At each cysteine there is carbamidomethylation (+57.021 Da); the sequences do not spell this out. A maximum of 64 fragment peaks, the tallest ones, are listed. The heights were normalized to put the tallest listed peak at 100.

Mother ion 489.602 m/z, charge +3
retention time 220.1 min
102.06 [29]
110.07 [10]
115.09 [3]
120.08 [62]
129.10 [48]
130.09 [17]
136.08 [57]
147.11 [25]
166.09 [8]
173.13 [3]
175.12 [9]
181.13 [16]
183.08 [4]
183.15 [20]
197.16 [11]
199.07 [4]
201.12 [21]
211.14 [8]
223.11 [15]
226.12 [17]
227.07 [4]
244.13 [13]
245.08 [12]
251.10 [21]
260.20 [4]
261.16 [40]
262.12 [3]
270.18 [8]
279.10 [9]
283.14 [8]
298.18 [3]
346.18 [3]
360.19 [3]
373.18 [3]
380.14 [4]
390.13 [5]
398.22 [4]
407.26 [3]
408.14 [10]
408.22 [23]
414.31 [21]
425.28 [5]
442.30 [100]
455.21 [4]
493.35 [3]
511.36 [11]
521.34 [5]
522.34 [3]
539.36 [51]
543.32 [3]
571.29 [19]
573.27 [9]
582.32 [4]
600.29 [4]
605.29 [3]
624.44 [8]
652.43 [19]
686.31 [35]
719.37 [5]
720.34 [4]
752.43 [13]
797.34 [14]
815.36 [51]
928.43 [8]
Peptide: KISLPIEDYFNK
Chance of being right: 99%
Theoretical neutral mass: 1465.7817 Da | Intensity explained: 81% | Bond coverage: 8 of 11 | Protein match: Origin recognition complex subunit 3 (ORC3, Q9UBD5) | Protein positions: 21-32 | Taxon: Homo sapiens | Neutral mass: 1465.784 Da | Stretches of unproven order: K1-L4
Ions assigned: 147.11 y_1; 261.16 y_2; 408.22 y_3; 571.29 y_4; 686.31 y_5; 815.36 y_6; 928.43 y_7; 442.30 b_4; 539.36 b_5; 270.18 b_5(2+); 652.43 b_6; 129.10 y_1-H2O; 130.09 y_1-NH3; 244.13 y_2-NH3; 797.34 y_6-H2O; 425.28 b_4-NH3; 521.34 b_5-H2O; 414.31 a_4; 511.36 a_5; 624.44 a_6; 173.13 int IS-CO; 183.15 int LP-CO; 201.12 int IS; 211.14 int LP; 227.07 int ED-H2O; 245.08 int ED; 251.10 int DY-CO; 262.12 int FN; 279.10 int DY; 298.18 int SLP; 390.13 int EDY-H2O; 408.14 int EDY; 455.21 int PIED; 102.06 imm(E); 120.08 imm(F); 136.08 imm(Y)

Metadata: This one is from Homo sapiens. Sample details: material: peripheral blood mononuclear cell nuclear extract; treatment: none (nuclear proteome); extract: nuclear extract, FASP digest; method: label-free, SAX fractionation; fraction: SAX pH 8. Peptides were produced with trypsin as the protease. Fragmented by HCD.